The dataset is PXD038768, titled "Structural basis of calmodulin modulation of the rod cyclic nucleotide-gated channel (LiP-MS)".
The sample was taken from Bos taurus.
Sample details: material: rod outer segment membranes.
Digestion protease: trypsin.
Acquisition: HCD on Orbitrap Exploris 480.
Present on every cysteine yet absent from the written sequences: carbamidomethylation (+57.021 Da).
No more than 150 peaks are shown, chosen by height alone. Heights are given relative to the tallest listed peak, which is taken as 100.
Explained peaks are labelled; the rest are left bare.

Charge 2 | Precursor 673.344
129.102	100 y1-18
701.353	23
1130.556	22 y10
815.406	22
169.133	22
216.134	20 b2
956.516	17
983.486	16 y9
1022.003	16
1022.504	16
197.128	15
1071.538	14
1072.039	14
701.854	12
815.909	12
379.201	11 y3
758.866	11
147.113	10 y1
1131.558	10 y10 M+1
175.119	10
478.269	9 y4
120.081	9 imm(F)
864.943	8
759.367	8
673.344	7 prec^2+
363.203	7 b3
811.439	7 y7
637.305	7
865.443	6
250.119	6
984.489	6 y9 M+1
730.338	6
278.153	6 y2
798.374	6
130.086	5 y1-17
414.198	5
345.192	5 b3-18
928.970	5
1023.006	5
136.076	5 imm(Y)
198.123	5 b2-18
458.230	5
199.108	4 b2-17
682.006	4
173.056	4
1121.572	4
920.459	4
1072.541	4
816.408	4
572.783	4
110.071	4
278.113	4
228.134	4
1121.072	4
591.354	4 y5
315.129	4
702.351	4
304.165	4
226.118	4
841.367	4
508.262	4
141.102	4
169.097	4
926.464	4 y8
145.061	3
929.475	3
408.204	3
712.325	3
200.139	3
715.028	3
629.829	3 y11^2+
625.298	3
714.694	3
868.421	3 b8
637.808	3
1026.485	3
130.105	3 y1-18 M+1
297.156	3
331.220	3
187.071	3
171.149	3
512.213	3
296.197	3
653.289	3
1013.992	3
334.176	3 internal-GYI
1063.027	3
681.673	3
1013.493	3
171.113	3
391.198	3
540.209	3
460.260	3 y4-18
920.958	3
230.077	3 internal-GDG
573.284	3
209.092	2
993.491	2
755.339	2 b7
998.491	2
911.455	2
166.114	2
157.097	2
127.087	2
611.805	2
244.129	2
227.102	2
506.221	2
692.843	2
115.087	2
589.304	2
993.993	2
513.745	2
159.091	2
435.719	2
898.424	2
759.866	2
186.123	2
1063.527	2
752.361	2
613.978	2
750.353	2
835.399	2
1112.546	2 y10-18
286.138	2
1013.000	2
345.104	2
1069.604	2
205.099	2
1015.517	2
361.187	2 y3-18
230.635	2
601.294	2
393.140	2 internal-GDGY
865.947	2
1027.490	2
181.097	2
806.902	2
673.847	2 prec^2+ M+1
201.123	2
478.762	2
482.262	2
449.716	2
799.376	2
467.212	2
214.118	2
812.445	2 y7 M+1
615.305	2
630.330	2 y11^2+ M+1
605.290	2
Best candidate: SKFGDGYIVTMK
Match probability: 0.99
Mods: none
Chemical formula: C61H96N14O18S
Calculated monoisotopic mass: 1344.6748 Da
Species: Bos taurus
Residues whose order the peaks leave open: G6-Y7